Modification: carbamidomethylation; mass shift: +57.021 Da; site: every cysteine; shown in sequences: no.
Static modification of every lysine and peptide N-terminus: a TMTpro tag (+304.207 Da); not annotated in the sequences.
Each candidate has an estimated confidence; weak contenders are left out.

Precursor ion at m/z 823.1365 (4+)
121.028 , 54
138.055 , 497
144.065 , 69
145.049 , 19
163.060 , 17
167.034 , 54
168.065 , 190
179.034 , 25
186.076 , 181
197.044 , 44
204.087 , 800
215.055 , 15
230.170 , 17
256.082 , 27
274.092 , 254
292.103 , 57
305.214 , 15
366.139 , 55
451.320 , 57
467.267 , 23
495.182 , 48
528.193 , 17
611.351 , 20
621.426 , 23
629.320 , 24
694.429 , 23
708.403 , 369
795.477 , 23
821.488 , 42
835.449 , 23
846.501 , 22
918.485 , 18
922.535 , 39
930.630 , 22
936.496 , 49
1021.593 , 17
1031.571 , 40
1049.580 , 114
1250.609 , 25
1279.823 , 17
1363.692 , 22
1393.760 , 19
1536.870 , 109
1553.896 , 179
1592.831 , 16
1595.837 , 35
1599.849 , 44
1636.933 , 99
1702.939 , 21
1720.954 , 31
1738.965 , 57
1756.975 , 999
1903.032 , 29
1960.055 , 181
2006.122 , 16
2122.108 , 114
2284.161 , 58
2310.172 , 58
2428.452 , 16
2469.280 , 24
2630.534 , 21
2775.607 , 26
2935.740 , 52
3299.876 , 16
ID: GGN(HexNAc4Hex3Fuc1NeuAc1)VTLPCK (good)
Theoretical neutral mass: 3288.5185 Da; Bond coverage: 5 of 8; From protein: Hyaluronan and proteoglycan link protein 1 (Hapln1, P03994); Protein's organism: Rattus norvegicus; Order not fixed by the main ion series: G1-V4
Peaks accounted for:
1756.975 → Y1+
204.087 → HexNAc oxonium
138.055 → HexNAc fragment oxonium
708.403 → y3+
274.092 → NeuAc-H2O oxonium
168.065 → HexNAc-2H2O oxonium
1960.055 → Y2+
186.076 → HexNAc-H2O oxonium
1553.896 → Y0+
2122.108 → Y3+
144.065 → HexNAc fragment oxonium
2284.161 → Y4+
292.103 → NeuAc oxonium
451.320 → y1+
366.139 → HexHexNAc oxonium
821.488 → y4+
922.535 → y5+
1903.032 → Y1+Fuc+
846.501 → b6+
611.351 → y2+
528.193 → Hex2HexNAc oxonium
305.214 → cleaved tag

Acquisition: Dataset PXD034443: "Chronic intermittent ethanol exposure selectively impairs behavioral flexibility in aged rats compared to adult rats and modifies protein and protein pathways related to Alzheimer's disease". The sample comes from Rattus norvegicus. Sample details: material: hippocampus; time: aged (70 weeks old at start); tmt mix: ethanol gavage and water gavage rats; fraction: 2. The digestion used trypsin. MS instrument: Q Exactive HF.